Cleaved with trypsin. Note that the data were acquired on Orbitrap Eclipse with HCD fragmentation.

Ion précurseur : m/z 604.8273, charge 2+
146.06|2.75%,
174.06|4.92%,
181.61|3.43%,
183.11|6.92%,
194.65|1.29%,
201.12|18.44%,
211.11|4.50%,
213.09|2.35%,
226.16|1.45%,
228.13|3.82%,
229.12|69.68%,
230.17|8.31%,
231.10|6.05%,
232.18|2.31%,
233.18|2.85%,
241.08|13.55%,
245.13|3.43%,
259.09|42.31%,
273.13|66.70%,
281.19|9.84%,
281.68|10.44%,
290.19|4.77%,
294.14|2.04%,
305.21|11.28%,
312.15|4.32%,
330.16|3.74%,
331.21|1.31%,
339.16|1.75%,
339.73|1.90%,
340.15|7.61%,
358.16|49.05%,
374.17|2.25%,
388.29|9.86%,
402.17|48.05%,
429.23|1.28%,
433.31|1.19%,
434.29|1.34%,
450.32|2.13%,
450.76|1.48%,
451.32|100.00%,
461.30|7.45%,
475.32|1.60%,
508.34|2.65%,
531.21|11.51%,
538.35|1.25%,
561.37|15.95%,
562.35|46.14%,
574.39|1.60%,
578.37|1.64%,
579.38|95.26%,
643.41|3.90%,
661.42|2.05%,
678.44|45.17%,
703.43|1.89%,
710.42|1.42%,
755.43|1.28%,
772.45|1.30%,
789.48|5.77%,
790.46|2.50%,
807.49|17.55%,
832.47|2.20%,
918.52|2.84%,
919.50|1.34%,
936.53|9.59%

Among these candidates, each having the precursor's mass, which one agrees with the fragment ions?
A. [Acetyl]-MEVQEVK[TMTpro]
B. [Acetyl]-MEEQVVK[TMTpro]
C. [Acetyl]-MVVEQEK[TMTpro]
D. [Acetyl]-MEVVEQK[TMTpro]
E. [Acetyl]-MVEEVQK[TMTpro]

Answer: E ([Acetyl]-MVEEVQK[TMTpro]). The matched b and y ions number 4 for A, 2 for B, 4 for C, 5 for D and 9 for E.

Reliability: 99%
Fragment annotation: 146.06: a1; 174.06: b1; 201.12: internal VE-28; 211.11: internal VE-18; 228.13: internal VQ; 229.12: internal VE; 231.10: internal EE-28; 241.08: internal EE-18; 245.13: a2; 259.09: internal EE; 273.13: b2; 305.21: intact tag; 340.15: internal VEE-18; 358.16: internal VEE; 374.17: a3; 402.17: b3; 433.31: y1-18; 434.29: y1-17; 451.32: y1; 531.21: b4; 561.37: y2-18; 562.35: y2-17; 579.38: y2; 661.42: y3-17; 678.44: y3; 789.48: y4-18; 790.46: y4-17; 807.49: y4; 918.52: y5-18; 919.50: y5-17; 936.53: y5